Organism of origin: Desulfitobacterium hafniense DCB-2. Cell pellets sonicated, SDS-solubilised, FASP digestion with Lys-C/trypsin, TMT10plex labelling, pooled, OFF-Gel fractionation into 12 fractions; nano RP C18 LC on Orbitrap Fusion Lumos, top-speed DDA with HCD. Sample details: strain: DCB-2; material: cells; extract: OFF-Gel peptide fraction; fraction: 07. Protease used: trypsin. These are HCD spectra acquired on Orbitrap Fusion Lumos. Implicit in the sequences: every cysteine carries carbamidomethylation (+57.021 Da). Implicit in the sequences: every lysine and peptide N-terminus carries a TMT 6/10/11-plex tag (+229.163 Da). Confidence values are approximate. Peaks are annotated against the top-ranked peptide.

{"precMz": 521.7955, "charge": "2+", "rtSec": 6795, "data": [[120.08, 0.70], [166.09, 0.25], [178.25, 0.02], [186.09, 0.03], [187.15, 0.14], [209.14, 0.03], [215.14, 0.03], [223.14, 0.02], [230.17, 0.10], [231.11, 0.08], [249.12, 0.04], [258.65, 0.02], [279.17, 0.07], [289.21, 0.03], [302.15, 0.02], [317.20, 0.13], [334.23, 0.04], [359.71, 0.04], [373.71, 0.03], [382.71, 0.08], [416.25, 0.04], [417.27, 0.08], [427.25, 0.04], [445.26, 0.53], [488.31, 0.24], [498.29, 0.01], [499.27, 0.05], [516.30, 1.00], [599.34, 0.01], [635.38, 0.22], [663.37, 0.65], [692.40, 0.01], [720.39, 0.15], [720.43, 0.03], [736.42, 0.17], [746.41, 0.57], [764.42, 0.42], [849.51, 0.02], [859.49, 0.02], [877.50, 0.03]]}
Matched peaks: 166.09 = y1 +F, 279.17 = y2 +L, 317.20 = b1 +S, 445.26 = b2 +Q, 516.30 = b3 +A, 663.37 = b4 +F, 764.42 = b5 +T, 877.50 = b6 +L, 427.25 = b2-H2O, 498.29 = b3-H2O, 499.27 = b3-NH3, 746.41 = b5-H2O, 859.49 = b6-H2O, 289.21 = a1, 417.27 = a2, 488.31 = a3, 635.38 = a4, 736.42 = a5, 849.51 = a6, 187.15 = internal TL-CO, 215.14 = internal TL, 231.11 = internal FT-H2O, 249.12 = internal FT, 120.08 = immonium F, 230.17 = cleaved tag
Top hit: SQAFTLF
Est. probability: 99%
Modified residues: only the fixed ones | Formula: C47[13C]4H76N9[15N]O13 | Theoretical neutral mass: 1041.5698 Da | Precursor mass error: +6.4 ppm | Matched intensity: 91% | Bond coverage: 6 of 6 | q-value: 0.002 | Protein: Dinitrogenase iron-molybdenum cofactor biosynthesis protein (Dhaf_2758, B8FWH1) | Protein positions: 21-27 | Protein's organism: Desulfitobacterium hafniense | Observed mass: 1041.576 Da